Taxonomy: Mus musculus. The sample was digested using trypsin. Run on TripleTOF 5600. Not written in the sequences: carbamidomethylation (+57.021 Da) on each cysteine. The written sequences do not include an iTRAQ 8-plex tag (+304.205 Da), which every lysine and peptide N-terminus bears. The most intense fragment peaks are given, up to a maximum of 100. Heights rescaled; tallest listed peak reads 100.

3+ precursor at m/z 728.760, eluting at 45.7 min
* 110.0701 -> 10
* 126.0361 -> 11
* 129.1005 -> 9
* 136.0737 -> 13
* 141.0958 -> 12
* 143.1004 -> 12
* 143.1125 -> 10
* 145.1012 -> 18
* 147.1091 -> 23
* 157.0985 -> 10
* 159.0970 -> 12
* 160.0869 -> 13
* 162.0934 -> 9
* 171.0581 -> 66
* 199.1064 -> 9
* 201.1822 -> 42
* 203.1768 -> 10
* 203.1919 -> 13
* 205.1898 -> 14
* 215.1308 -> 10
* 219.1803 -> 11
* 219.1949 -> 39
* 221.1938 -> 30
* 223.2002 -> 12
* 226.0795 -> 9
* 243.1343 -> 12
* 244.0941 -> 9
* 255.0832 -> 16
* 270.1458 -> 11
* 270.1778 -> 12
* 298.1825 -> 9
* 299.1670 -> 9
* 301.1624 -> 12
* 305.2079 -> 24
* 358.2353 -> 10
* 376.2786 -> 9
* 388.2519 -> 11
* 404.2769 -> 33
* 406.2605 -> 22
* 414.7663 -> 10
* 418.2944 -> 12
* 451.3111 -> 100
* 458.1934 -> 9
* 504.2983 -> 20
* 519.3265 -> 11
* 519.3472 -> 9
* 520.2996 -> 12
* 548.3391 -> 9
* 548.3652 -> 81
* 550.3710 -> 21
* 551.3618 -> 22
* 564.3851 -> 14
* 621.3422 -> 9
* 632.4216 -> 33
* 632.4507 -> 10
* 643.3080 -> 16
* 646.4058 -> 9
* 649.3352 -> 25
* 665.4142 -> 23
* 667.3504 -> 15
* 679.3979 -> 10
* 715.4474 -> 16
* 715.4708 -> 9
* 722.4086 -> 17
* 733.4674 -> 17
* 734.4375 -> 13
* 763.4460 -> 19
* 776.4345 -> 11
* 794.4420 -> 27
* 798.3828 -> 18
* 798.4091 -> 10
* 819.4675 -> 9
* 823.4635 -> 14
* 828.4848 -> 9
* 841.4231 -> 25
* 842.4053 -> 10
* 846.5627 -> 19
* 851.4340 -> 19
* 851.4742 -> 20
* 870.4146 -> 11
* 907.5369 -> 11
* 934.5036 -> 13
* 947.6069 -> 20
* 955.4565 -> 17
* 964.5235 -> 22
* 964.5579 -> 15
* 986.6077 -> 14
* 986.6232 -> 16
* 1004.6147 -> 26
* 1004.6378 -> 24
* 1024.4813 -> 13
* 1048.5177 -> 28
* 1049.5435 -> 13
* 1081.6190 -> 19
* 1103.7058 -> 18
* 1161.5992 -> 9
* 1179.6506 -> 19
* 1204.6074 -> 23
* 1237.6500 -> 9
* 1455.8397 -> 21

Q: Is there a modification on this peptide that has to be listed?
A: No.

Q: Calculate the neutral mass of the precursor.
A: Subtract 1.00728 from the m/z and multiply the result by 3: 2183.258 Da.

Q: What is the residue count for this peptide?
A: A total of 15 residues.

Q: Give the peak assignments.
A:
mz,ion
451.3111,y1
665.4142,y3
794.4420,y4
907.5369,y5
1081.6190,y7
406.2605,b1
519.3472,b2
632.4216,b3
733.4674,b4
846.5627,b5
947.6069,b6
1004.6378,b7
1103.7058,b8
776.4345,y4-H2O
715.4708,b4-H2O
986.6232,b7-H2O

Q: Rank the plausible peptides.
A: {"TILTLTGVSSLEDVK": 0.99}